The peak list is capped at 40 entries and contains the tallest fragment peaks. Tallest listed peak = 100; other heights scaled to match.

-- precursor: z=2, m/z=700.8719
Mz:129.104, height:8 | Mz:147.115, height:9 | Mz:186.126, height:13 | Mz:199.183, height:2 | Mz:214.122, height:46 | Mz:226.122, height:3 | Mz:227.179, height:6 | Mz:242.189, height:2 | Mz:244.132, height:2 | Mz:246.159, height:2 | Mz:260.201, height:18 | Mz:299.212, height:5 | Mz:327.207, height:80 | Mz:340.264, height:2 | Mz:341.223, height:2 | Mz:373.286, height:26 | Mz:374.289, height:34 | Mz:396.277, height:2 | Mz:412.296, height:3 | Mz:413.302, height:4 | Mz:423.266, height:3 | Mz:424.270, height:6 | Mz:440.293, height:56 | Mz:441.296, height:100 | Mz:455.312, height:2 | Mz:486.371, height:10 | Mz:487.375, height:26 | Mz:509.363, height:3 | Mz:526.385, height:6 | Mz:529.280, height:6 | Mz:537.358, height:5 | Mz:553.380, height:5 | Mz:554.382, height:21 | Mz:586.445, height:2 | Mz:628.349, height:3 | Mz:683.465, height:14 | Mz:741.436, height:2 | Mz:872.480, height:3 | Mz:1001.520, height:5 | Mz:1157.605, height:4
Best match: DKGVEMIVGPEAR
Chance of being right: 0.90
Modified residues: none
Chemical formula: C59H101N17O20S
Error: +11.6 ppm
Cleavages seen: 7 of 12
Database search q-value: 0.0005
Neutral mass: 1399.729 Da
Order not fixed by the main ion series: D1-K2, G3-V4, G9-E11, A12-R13
Labelled peaks:
Mz:129.104, height:8, assignment:unassigned | Mz:147.115, height:9, assignment:unassigned | Mz:186.126, height:13, assignment:unassigned | Mz:199.183, height:2, assignment:unassigned | Mz:214.122, height:46, assignment:unassigned | Mz:226.122, height:3, assignment:b2-H2O+ | Mz:227.179, height:6, assignment:unassigned | Mz:242.189, height:2, assignment:unassigned | Mz:244.132, height:2, assignment:b2+ | Mz:246.159, height:2, assignment:y2+ | Mz:260.201, height:18, assignment:unassigned | Mz:299.212, height:5, assignment:unassigned | Mz:327.207, height:80, assignment:unassigned | Mz:340.264, height:2, assignment:unassigned | Mz:341.223, height:2, assignment:unassigned | Mz:373.286, height:26, assignment:unassigned | Mz:374.289, height:34, assignment:unassigned | Mz:396.277, height:2, assignment:unassigned | Mz:412.296, height:3, assignment:unassigned | Mz:413.302, height:4, assignment:unassigned | Mz:423.266, height:3, assignment:unassigned | Mz:424.270, height:6, assignment:unassigned | Mz:440.293, height:56, assignment:unassigned | Mz:441.296, height:100, assignment:unassigned | Mz:455.312, height:2, assignment:unassigned | Mz:486.371, height:10, assignment:unassigned | Mz:487.375, height:26, assignment:unassigned | Mz:509.363, height:3, assignment:unassigned | Mz:526.385, height:6, assignment:unassigned | Mz:529.280, height:6, assignment:y5+ | Mz:537.358, height:5, assignment:unassigned | Mz:553.380, height:5, assignment:unassigned | Mz:554.382, height:21, assignment:unassigned | Mz:586.445, height:2, assignment:unassigned | Mz:628.349, height:3, assignment:y6+ | Mz:683.465, height:14, assignment:unassigned | Mz:741.436, height:2, assignment:y7+ | Mz:872.480, height:3, assignment:y8+ | Mz:1001.520, height:5, assignment:y9+ | Mz:1157.605, height:4, assignment:y11+

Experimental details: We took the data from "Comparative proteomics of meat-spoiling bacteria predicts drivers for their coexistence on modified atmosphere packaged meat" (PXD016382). Enzymatic digestion was performed using trypsin. The measurements used Q Exactive HF-X as the mass spectrometer and HCD for fragmentation.